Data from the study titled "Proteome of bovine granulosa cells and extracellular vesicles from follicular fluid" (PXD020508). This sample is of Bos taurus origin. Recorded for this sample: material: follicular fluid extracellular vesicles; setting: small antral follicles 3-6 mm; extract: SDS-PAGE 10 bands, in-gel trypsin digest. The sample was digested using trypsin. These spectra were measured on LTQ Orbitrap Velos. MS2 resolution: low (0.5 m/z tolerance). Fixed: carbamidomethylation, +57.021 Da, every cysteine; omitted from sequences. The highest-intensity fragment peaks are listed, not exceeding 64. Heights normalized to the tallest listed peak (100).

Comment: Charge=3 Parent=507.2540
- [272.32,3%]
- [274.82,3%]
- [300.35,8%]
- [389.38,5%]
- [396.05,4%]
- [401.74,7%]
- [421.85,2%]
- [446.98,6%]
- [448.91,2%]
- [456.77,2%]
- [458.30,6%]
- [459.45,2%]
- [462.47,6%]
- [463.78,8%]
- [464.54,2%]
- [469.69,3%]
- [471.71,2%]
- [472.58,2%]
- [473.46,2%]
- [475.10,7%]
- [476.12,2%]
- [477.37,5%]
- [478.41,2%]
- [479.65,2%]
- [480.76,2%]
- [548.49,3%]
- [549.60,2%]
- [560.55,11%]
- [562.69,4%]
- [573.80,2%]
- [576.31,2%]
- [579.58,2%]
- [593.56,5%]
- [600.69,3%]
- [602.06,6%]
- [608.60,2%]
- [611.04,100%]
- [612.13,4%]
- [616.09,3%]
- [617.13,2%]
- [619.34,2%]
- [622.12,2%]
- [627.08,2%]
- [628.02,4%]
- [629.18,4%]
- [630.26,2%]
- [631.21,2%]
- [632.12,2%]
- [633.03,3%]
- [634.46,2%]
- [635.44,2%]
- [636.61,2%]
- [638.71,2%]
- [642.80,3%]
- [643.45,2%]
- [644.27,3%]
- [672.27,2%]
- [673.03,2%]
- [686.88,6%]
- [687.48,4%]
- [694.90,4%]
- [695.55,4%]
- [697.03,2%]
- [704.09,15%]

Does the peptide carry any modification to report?
None.

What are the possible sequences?
IWTNIDNDGSKTR
Reliability: 99%

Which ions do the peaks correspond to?
- b2, 300.35
- y10^2+, 560.55
- y11^2+, 611.04
- y12^2+, 704.09

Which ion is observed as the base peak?
Ion y11^2+ is the peak at m/z 611.04: the last 11 residues (TNIDNDGSKTR), charge 2+.